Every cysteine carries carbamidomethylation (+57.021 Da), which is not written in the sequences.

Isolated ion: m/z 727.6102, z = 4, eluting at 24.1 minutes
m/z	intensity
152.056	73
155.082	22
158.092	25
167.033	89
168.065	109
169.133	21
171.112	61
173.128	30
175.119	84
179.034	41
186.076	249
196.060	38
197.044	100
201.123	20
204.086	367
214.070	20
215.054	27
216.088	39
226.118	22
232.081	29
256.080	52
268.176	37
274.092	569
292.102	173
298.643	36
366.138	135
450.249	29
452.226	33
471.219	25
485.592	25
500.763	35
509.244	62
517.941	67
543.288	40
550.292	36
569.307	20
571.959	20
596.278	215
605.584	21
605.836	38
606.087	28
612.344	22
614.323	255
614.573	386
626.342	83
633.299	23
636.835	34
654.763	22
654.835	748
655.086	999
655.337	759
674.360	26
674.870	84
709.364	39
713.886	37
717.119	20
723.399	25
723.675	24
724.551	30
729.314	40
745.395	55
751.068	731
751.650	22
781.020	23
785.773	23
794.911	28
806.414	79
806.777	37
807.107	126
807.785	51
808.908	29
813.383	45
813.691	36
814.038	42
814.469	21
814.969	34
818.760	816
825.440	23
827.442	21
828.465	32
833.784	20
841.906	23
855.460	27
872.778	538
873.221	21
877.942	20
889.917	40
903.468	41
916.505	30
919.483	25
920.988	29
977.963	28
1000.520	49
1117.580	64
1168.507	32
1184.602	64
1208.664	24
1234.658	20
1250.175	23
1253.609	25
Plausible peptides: unknown

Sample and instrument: Cleaved with trypsin. Frag. method: HCD.